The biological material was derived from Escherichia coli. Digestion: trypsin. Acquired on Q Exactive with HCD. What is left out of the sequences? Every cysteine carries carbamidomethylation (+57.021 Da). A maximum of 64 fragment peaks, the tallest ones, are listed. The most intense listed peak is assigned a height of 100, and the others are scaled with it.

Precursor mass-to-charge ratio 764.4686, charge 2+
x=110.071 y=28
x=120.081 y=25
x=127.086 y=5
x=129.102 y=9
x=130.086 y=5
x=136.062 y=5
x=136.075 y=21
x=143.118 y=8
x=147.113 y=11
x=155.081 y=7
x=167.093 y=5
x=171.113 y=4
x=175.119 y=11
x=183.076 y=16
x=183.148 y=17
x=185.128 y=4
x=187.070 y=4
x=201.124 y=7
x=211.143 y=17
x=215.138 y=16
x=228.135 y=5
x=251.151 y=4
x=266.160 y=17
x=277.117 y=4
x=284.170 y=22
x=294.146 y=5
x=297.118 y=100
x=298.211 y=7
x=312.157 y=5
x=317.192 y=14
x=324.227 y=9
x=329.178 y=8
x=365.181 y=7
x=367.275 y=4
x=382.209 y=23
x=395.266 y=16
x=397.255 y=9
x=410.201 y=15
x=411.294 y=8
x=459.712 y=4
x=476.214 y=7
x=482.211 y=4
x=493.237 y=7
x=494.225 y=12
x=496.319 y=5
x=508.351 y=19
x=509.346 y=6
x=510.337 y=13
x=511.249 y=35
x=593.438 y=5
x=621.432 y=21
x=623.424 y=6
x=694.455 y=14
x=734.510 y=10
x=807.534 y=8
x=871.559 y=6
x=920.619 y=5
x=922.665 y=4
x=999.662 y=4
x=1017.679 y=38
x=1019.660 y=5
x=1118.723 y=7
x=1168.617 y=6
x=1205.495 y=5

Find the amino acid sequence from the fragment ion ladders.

The precursor m/z of 764.4686 at charge 2+ translates to a neutral mass of 1526.923 Da.

With water plus a proton (19.018) as the starting point, the y ladder from the C-terminus reads:
y1 147.113: +128.095 = K
y2 284.170: +137.057 = H
y3 397.255: +113.085 = L/I
y4 510.337: +113.082 = L/I
y5 623.424: +113.087 = L/I
y6 694.455: +71.031 = A
y7 807.534: +113.079 = L/I
y8 920.619: +113.085 = L/I
y9 1017.679: +97.060 = P
y10 1118.723: +101.044 = T
Delta (MH+ - last y): 409.21 = an unread stretch

b ladder, starting at 1.007 for a proton, read from the N-terminus:
b? 183.076: +182.069 = an unread stretch
b? 297.118: +114.042 = N
b? 410.201: +113.083 = L/I
b? 511.249: +101.048 = T

So far the sequence reads <gap 182.069>NLTPLLALLLHK, with masses in place of the unread parts. Any L could be I.

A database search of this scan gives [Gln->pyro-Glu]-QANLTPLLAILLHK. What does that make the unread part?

Gap 182.069 -> [Gln->pyro-Glu]-QA (182.069)
Peptide mass: 1526.918 Da (calculated).

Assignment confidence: 99%
Annotation: 110.071: immonium H, 129.102: y1-H2O, 130.086: y1-NH3, 147.113: y1, 155.081: a2, 183.076: b2, 183.148: int(PL-CO), 185.128: int(LA), 211.143: int(PL), 215.138: int(LT), 228.135: int(NL), 251.151: int(LH), 266.160: y2-H2O, 284.170: y2, 297.118: b3, 298.211: int(LLA), 324.227: int(PLL), 329.178: int(NLT), 382.209: a4, 395.266: int(PLLA), 397.255: y3, 410.201: b4, 411.294: int(LLAI), 493.237: b5-H2O, 494.225: b5-NH3, 508.351: int(PLLAI), 509.346: y9²⁺, 510.337: y4, 511.249: b5, 621.432: int(PLLAIL), 623.424: y5, 694.455: y6, 807.534: y7, 920.619: y8, 1017.679: y9, 1118.723: y10